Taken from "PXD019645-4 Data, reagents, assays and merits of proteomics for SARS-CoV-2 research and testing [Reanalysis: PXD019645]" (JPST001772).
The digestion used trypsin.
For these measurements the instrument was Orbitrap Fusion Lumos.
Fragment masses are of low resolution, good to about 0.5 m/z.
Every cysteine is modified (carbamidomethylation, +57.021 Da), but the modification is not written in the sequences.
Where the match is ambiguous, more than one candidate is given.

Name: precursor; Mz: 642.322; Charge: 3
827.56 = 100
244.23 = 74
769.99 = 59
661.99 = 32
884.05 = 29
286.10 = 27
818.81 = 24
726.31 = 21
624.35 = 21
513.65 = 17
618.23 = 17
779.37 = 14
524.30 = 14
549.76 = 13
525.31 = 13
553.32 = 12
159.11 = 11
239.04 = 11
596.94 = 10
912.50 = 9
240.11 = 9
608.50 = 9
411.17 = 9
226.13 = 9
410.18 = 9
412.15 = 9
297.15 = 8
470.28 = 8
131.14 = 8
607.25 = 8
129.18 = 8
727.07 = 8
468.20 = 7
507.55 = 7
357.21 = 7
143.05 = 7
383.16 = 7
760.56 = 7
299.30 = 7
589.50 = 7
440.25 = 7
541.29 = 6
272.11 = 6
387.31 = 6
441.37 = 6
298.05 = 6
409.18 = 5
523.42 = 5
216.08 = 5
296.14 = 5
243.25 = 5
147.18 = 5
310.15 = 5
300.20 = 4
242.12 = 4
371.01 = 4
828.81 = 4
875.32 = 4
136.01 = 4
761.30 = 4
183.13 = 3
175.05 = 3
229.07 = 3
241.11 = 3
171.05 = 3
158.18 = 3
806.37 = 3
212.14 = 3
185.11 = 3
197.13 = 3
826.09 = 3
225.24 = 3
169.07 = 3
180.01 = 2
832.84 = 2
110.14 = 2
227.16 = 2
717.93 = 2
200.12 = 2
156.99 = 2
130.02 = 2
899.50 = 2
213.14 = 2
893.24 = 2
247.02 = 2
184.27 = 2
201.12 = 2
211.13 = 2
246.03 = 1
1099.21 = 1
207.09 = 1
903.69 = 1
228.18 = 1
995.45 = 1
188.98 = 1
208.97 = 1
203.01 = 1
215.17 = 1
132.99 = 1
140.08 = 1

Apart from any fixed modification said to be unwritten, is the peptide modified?
No, none to report.

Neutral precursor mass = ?
From (m/z − 1.00728) × 3 we get 1923.944 Da.

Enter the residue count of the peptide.
The peptide is 17 residues long.

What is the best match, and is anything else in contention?
1. TGLDSESHYRPELPAPR, 99%

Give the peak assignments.
175.05 y1 | 440.25 y4 | 553.32 y5 | 779.37 y7 | 549.76 y9++ | 618.23 y10++ | 661.99 y11++ | 726.31 y12++ | 769.99 y13++ | 513.65 y13+++ | 884.05 y15++ | 912.50 y16++ | 159.11 b2 | 387.31 b4 | 131.14 a2 | 244.23 a3 | 827.56 y14++ or b15++ | 110.14 immonium H | 136.01 immonium Y